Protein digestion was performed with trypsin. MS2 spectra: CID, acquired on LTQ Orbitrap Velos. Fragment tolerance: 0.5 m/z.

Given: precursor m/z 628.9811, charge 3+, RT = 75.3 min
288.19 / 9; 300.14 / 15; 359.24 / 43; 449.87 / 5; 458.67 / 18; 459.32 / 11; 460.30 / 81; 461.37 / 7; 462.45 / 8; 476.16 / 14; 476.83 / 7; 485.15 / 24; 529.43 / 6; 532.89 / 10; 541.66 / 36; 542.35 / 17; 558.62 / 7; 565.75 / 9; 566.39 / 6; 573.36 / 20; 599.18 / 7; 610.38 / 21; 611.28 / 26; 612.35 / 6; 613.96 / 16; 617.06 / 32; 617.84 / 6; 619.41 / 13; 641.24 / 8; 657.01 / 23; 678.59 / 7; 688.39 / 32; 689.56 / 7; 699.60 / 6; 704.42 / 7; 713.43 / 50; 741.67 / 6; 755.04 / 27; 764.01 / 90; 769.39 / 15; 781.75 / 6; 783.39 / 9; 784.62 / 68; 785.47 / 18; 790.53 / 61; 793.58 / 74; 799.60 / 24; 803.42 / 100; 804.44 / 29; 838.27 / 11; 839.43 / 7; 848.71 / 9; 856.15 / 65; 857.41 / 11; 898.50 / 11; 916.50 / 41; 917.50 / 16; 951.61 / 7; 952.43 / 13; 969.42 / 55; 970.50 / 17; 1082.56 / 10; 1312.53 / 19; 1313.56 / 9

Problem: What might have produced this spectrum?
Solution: {"GNQPDEQSLIDDLTALR": "high, 99%"}

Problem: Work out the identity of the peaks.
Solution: 288.19 is y(2), 300.14 is b(3), 359.24 is y(3), 449.87 is y(8)-H2O(2+), 458.67 is y(8)(2+), 460.30 is y(4), 461.37 is y(4) isotope, 476.16 is b(9)-H2O(2+), 485.15 is b(9)(2+), 532.89 is b(10)-H2O(2+), 541.66 is b(10)(2+), 573.36 is y(5), 599.18 is b(11)(2+), 613.96 is y(11)-H2O(2+), 641.24 is b(6), 657.01 is b(12)(2+), 678.59 is y(12)-H2O(2+), 688.39 is y(6), 689.56 is y(6) isotope, 704.42 is b(13)-H2O(2+), 713.43 is b(13)(2+), 755.04 is b(14)-H2O(2+), 764.01 is b(14)(2+), 769.39 is b(7), 790.53 is b(15)-H2O(2+), 793.58 is y(14)(2+), 799.60 is b(15)(2+), 803.42 is y(7), 804.44 is y(7) isotope, 856.15 is b(16)(2+), 857.41 is y(15)(2+), 898.50 is y(8)-H2O, 916.50 is y(8), 917.50 is y(8) isotope, 952.43 is b(9)-NH3, 969.42 is b(9), 970.50 is b(9) isotope, 1082.56 is b(10), 1312.53 is b(12), 1313.56 is b(12) isotope

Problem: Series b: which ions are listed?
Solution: b3, b6, b7, b9, b10, b11, b12, b13, b14, b15 and b16.

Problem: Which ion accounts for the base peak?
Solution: You are looking at y(7) at m/z 803.42, which corresponds to the last 7 residues (DDLTALR), charge 1+.

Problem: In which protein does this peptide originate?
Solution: SCO family protein (JK351_00670, A0A8T5CHB2), residues 205 to 221 (other genes whose proteins hold it: 1).